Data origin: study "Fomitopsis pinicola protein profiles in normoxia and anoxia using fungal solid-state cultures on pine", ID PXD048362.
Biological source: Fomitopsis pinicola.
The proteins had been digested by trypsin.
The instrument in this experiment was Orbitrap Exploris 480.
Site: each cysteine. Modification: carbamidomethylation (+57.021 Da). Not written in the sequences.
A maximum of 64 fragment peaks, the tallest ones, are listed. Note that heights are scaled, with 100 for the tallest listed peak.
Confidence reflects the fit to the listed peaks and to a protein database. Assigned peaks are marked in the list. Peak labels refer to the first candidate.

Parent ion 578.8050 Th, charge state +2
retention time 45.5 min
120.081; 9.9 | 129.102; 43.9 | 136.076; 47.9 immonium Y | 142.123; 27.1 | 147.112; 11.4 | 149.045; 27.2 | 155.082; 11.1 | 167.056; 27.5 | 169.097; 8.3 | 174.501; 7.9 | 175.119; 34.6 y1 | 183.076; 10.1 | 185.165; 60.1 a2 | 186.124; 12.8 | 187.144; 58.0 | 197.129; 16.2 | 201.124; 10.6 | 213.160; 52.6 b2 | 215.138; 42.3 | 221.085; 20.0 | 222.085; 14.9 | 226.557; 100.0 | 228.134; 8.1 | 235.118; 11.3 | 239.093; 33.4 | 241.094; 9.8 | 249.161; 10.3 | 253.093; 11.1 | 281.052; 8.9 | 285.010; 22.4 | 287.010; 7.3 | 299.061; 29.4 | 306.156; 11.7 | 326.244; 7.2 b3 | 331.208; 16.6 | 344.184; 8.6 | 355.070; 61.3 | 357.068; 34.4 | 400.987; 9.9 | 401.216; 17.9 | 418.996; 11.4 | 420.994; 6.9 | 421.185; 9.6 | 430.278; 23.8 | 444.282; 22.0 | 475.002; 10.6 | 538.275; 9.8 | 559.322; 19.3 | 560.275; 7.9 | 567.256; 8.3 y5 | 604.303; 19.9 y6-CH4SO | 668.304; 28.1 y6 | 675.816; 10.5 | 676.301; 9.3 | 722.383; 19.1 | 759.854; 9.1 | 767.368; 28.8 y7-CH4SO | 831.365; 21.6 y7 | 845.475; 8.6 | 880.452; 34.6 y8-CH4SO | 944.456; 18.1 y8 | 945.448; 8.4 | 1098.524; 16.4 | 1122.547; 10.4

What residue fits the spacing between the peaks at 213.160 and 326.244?
The spacing comes out at 113.084. That corresponds to leucine or isoleucine (L/I), residue mass 113.084.

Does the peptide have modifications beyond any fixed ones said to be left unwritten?
Yes, it has oxidation on M8.

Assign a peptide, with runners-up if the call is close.
IVLYTSSM(+15.99)AR (confident, 99%)
Probably mixed in: ITPAHDFNDYEVGVR, charge 3, m/z 578.28; its peaks: b2 215.138, y3 331.208, y4 430.278, y5 559.322, y6 722.383, y9 1098.524